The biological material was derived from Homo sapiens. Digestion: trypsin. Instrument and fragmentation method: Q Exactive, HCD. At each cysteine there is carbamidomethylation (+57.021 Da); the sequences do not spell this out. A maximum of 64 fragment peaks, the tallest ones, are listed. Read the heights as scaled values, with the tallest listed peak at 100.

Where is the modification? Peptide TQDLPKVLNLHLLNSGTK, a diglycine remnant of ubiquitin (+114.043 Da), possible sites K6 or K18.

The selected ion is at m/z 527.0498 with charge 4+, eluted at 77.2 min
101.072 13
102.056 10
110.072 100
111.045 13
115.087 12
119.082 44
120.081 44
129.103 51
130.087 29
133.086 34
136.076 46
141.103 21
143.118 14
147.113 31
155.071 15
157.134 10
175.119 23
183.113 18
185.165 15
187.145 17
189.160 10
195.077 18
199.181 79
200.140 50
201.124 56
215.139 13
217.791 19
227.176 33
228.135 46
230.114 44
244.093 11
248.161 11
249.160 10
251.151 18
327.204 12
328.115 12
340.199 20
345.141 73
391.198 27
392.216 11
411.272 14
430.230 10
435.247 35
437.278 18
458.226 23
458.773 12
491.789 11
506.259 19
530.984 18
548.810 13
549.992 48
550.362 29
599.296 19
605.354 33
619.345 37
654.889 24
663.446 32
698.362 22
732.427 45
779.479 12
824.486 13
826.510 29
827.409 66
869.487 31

The location is K6: TQDLPK[GG]VLNLHLLNSGTK. A fit to y8^2+ at 435.247, y6 at 619.345 and y7 at 732.427 is obtained with K6 and not with K18.

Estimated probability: 0.99
Assignments: 101.072 (immonium Q), 110.072 (immonium H), 129.103 (y1-H2O), 130.087 (y1-NH3), 147.113 (y1), 230.114 (b2), 248.161 (y2), 327.204 (internal-VLN), 328.115 (b3-NH3), 345.141 (b3), 392.216 (y4), 430.230 (a4), 435.247 (y8^2+), 458.226 (b4), 491.789 (y9^2+), 506.259 (y5), 548.810 (y10^2+), 549.992 (y14^3+), 605.354 (y11^2+), 619.345 (y6), 654.889 (y12^2+), 732.427 (y7), 779.479 (internal-PK[GG]VLNL), 824.486 (y14^2+), 869.487 (y8)